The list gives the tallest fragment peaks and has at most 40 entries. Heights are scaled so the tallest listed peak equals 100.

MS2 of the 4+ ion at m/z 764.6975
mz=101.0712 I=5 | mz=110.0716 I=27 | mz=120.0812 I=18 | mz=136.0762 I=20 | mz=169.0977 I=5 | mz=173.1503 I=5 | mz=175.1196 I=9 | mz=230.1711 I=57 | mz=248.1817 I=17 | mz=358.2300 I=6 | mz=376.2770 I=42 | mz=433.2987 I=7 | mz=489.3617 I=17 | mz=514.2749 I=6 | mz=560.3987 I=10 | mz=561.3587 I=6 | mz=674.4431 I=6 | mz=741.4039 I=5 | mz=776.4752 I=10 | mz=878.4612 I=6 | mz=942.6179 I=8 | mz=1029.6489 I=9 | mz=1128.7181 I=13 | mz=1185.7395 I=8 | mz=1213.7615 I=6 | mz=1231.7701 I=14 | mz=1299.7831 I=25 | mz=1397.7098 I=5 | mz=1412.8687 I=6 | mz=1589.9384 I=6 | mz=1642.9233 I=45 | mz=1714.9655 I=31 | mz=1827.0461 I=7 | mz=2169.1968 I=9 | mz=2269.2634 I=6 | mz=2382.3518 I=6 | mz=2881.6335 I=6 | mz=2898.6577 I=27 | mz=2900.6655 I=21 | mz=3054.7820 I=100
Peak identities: y1 +K(+229.16) 376.2770 | y2 +G 433.2987 | y3 +Q 561.3587 | y4 +L 674.4431 | b1 +(+229.16)-Q 358.2300 | b16 2269.2634 | b17 +L 2382.3518 | Q immonium 101.0712 | intact tag 230.1711
Proposed peptide: (+229.16)-QTLENERGELANEVK(+229.16)VLLQGK(+229.16) (90%)
Theoretical neutral mass: 3054.7646 Da; Bond coverage: 6 of 20; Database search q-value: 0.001; Taxon: Homo sapiens

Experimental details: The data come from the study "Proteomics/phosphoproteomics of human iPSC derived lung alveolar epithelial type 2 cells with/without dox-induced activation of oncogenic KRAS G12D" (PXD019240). The origin of the sample is Homo sapiens. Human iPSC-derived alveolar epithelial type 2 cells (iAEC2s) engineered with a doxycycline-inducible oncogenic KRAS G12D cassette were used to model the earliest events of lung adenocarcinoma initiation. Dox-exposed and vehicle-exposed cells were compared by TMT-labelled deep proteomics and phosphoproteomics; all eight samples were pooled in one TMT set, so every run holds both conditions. Sample details: strain: iPSC line with NKX2-1 GFP and SFTPC tdTomato reporters; material: iPSC-derived alveolar epithelial type 2 cells; genotype: doxycycline-inducible KRAS G12D in AAVS1; extract: whole proteome; tmt mix: doxycycline vs vehicle. enzyme=trypsin. Data acquired on Q Exactive HF-X. Processing: isotope clusters collapsed and converted to charge 1; other peaks left as measured.